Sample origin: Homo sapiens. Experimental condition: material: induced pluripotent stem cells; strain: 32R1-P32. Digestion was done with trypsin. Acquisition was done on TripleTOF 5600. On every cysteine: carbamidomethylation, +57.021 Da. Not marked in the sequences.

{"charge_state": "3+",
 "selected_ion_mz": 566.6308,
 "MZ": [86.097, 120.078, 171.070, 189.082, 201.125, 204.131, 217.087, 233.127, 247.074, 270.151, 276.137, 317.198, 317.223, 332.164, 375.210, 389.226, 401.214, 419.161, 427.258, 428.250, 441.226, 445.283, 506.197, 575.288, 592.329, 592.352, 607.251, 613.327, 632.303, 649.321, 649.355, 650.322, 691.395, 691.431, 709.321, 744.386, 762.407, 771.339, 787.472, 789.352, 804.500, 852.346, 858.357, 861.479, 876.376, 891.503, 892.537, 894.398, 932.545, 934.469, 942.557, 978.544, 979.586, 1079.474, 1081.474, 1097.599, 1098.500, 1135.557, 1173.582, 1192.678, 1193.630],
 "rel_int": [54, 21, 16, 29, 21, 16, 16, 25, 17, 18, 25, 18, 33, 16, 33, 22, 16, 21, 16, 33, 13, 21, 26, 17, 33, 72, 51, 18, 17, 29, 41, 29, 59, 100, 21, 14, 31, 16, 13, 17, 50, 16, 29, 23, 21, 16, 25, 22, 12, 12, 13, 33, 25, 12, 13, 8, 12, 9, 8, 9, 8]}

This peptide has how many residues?
The peptide has 16 residues.

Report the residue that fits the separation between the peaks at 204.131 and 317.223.
The step is 113.092; leucine or isoleucine (L/I) has residue mass 113.084 and matches it.

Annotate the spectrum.
204.131,y2 +GK
317.223,y3 +L
445.283,y4 +Q
592.352,y5 +F
691.431,y6 +V
804.500,y7 +L
978.544,y9 +SS
1192.678,y11 +TL
506.197,b5
607.251,b6 +T
894.398,b9 +LSS
428.250,y4-17
787.472,y7-17
789.352,b8-18
876.376,b9-18
375.210,internal-VFQ
389.226,internal-FQL
419.161,internal-TAMD
86.097,imm L/I
120.078,imm F

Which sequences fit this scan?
{"STAMDTLSSLVFQLGK": "99%"}

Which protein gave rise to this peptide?
Serine/threonine-protein kinase mTOR (MTOR, P42345), residues 1171 to 1186.

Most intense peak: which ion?
The ion y6 gives the peak at m/z 691.431; it corresponds to the last 6 residues (VFQLGK), charge 1+.